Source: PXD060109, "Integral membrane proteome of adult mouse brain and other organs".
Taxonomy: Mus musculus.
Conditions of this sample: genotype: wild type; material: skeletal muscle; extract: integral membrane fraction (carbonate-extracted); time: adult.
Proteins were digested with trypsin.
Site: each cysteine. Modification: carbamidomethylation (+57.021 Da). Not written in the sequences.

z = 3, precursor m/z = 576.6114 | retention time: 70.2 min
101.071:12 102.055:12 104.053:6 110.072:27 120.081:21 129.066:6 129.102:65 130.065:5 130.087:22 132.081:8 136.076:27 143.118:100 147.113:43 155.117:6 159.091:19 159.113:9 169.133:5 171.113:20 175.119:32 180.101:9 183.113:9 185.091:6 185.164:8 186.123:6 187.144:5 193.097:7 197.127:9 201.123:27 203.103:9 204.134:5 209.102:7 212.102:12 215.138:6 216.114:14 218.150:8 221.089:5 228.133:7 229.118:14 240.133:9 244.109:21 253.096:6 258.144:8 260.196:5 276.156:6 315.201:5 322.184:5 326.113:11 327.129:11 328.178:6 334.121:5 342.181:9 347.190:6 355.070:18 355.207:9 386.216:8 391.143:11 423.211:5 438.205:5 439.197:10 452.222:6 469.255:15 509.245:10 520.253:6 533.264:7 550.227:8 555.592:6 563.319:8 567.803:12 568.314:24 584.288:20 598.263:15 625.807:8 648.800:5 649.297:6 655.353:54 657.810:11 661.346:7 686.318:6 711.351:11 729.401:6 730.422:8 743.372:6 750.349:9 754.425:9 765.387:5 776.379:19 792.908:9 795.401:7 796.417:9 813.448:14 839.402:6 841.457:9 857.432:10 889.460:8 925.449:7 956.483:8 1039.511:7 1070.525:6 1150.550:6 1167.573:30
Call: GIGWM(+15.99)PNDSVSVNHAK
P(correct): 99%
Also possible: nothing close
Monoisotopic mass: 1726.8097 Da; Precursor mass error: +1.5 ppm; Cleavages seen: 14 of 15; Protein match: Nebulin (Neb, A0A571BF58); Order not shown by the fragments: G1-I2
Identified fragments: 143.118 [a2]; 129.102 [y1-H2O]; 655.353 [y6]; 147.113 [y1]; 1167.573 [y11]; 201.123 [y2-NH3]; 110.072 [H immonium]; 568.314 [y5]; 130.087 [y1-NH3]; 244.109 [int GW]; 584.288 [y11^2]; 171.113 [b2]; 159.091 [W immonium]; 469.255 [y4]; 216.114 [int GW-CO]; 212.102 [int PN]; 391.143 [int GWM(+15.99)]; 657.810 [y12^2]; 327.129 [int PND]; 841.457 [y8]; 754.425 [y7]; 355.207 [y3]; 625.807 [y12-CH4SO^2]; 218.150 [y2]; 956.483 [y9]; 209.102 [int HA]; 228.133 [b3]; 328.178 [y6^2]; 649.297 [y12-NH3^2]; 104.053 [M immonium]; 276.156 [y5-NH3^2]; 1150.550 [y11-NH3]; 452.222 [y4-NH3]; 1070.525 [y10]; 648.800 [y12-H2O^2]; 334.121 [int WM(+15.99)]